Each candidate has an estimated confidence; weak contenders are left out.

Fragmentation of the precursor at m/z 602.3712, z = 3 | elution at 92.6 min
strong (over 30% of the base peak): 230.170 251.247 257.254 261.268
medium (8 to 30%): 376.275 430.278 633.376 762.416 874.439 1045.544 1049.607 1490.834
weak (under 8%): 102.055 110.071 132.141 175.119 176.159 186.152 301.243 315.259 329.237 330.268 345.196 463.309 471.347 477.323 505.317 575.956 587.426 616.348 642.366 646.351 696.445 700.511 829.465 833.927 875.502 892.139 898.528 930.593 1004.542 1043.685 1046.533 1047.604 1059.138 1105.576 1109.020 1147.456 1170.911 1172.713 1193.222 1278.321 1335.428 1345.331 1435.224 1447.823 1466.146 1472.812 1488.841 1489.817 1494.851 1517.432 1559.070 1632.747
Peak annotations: 102.055 (Imm-E), 230.170 (cleaved tag), 376.275 (y1+), 505.317 (y2+), 587.426 (b1+), 616.348 (y3-NH3+), 633.376 (y3+), 700.511 (b2+), 762.416 (y4+), 875.502 (y5+), 930.593 (b4+), 1004.542 (y6+), 1043.685 (b5+), 1172.713 (b6+)
Best match: [TMT6plex]-K[TMT6plex]ITELEQEK[TMT6plex]
Assignment confidence: 90%
Alternatives: none
Modifications: a TMT 6/10/11-plex tag on the N-terminus, a TMT 6/10/11-plex tag on K1 and a TMT 6/10/11-plex tag on K9; Error: +0.2 ppm; Intensity explained: 22%; Bond coverage: 8 of 8; Protein: Dynein light intermediate chain, axonemal (MGAL_10B056931, A0A8B6HSL7); Residues: 191-199; Stretches of unproven order: none

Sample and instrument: The sample comes from Mytilus galloprovincialis. Experimental condition: run type: fraction series; material: gills; mixed conditions: control, solvent control (acetone) and TDCPP 10 µg/L at 7 and 28 days; extract: high pH reversed-phase peptide fraction; fraction: fraction 4. enzyme=trypsin. MS used: LTQ Orbitrap Elite.